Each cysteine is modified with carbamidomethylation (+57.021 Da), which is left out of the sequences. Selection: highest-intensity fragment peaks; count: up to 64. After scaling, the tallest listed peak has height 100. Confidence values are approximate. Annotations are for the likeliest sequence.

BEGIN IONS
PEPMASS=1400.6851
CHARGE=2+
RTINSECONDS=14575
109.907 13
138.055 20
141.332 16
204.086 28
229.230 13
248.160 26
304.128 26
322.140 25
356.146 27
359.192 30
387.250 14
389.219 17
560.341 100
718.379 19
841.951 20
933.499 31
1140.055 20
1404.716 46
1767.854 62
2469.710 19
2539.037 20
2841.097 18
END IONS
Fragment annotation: 248.16: y2+, 560.34: y5+, 933.50: y8+, 1404.72: y12+, 1767.85: y15+, 1140.06: y20++, 322.14: b3+, 359.19: y3-NH3+, 304.13: b3-H2O+, 356.15: PEE internal
Best hit: YGTISPEEGVSYLENLDEMIALQTK (prob. 90%)
Mods: none; Molecular formula: C123H194N28O44S; Precursor mass error: +1.1 ppm; Bond coverage: 7 of 24; Protein match: Secretogranin-3 (SCG3, Q8WXD2); Position in protein: 316-340; Protein's organism: Homo sapiens; Order taken from the database: Y1-T3, I4-S5, P6-V10, S11-L13, E14-D17, E18-I20, A21-Q23, T24-K25

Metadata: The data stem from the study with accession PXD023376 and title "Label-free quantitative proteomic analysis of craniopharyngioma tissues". The sample is from Homo sapiens. Conditions of this sample: material: tumor tissue; clinical group: adamantinomatous craniopharyngioma. The protease here was trypsin. Setup: Q Exactive Plus, HCD.